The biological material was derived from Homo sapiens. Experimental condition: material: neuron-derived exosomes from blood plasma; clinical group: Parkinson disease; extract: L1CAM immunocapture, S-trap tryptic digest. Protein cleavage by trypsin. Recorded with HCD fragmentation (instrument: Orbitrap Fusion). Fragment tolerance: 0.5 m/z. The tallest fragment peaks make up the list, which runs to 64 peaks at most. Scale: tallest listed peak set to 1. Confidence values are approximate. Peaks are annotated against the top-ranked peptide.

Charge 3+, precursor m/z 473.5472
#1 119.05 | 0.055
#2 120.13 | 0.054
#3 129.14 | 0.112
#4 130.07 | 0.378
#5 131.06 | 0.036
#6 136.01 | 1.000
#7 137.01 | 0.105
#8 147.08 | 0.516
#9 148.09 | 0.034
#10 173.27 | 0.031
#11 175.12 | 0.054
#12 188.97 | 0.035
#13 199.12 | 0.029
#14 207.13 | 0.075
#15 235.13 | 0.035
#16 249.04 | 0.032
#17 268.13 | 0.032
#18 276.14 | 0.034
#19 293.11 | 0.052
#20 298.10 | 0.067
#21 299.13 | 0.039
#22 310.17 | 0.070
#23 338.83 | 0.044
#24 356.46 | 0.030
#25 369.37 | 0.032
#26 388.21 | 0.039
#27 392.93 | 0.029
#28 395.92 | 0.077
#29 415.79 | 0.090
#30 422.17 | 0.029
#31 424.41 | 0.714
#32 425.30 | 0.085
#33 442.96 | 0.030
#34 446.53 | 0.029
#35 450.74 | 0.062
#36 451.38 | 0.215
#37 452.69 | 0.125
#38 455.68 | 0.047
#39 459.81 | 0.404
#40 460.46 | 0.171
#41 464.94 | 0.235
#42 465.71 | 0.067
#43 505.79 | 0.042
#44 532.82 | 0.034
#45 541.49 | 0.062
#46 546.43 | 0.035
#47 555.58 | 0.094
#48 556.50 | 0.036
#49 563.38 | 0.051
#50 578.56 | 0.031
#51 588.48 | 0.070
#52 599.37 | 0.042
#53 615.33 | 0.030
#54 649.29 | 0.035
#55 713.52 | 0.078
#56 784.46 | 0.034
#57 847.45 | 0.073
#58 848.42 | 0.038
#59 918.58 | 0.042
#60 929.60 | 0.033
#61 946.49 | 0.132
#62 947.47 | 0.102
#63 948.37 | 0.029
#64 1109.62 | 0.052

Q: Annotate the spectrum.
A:
147.08: y1 +Q
310.17: y2 +Y
298.10: b2 +C[Carbamidomethyl]H
563.38: b5 +AGH
338.83: b6^2+ +L
847.45: b8 +NG
424.41: b8^2+
946.49: b9 +V
1109.62: b10 +Y
555.58: b10^2+
129.14: y1-H2O
130.07: y1-NH3
293.11: y2-NH3
464.94: b9-H2O^2+
136.01: Y immonium
848.42: b8 M+1
947.47: b9 M+1

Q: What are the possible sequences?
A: C[Carbamidomethyl]HAGHLNGVYYQ (confident)

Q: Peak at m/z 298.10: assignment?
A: m/z 298.10 is due to b2, that is, the first 2 residues (CH), charge 1+.

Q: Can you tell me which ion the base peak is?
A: mz=136.01; ion=Y immonium; description=the immonium ion of tyrosine